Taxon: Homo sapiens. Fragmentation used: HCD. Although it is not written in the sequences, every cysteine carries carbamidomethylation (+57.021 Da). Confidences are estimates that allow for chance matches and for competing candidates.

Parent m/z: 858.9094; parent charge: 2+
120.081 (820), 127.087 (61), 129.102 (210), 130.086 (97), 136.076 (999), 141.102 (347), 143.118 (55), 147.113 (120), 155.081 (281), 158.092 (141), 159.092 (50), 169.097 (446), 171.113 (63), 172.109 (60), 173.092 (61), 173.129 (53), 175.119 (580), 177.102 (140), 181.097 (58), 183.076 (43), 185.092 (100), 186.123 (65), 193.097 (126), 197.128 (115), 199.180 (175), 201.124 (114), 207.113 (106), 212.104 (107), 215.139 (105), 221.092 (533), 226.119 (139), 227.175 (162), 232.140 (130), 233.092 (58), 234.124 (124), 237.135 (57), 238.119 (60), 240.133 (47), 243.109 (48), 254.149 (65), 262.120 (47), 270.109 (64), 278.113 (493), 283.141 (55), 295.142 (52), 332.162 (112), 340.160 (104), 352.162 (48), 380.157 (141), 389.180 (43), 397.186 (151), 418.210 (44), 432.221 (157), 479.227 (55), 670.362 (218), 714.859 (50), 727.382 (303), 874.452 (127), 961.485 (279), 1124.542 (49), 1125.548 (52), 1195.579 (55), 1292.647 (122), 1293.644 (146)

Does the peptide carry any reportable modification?
No modification to report.

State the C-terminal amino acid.
It is arginine (R).

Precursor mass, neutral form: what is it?
Using (m/z − 1.00728) × 2, the mass is 1715.804 Da.

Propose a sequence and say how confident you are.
{"YGGFPAYSFGPGANVGR": "99%"}

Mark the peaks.
120.081 → immonium F
127.087 → int. GP-CO
136.076 → immonium Y
141.102 → int. PA-CO
155.081 → int. GP
158.092 → y1-NH3
169.097 → int. PA
175.119 → y1
193.097 → a2
212.104 → int. GPG
221.092 → b2
226.119 → int. PGA
232.140 → y2
243.109 → int. GAN
262.120 → int. GGF
278.113 → b3
283.141 → int. GPGA
332.162 → int. PAY
340.160 → int. PGAN
389.180 → int. SFGP
479.227 → int. FPAY
670.362 → y7
727.382 → y8
874.452 → y9
961.485 → y10
1124.542 → y11
1125.548 → y11 M+1
1195.579 → y12
1292.647 → y13
1293.644 → y13 M+1

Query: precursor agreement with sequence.
That is an error of -0.8 ppm, since the calculated m/z is 858.9101.

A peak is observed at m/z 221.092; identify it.
m/z: 221.092 | Ion: b2 | Description: the first 2 residues (YG), charge 1+

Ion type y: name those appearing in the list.
y1, y2, y7, y8, y9, y10, y11, y12 and y13.

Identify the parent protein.
Collagen alpha-1(XV) chain (COL15A1, P39059), residues 61 to 77.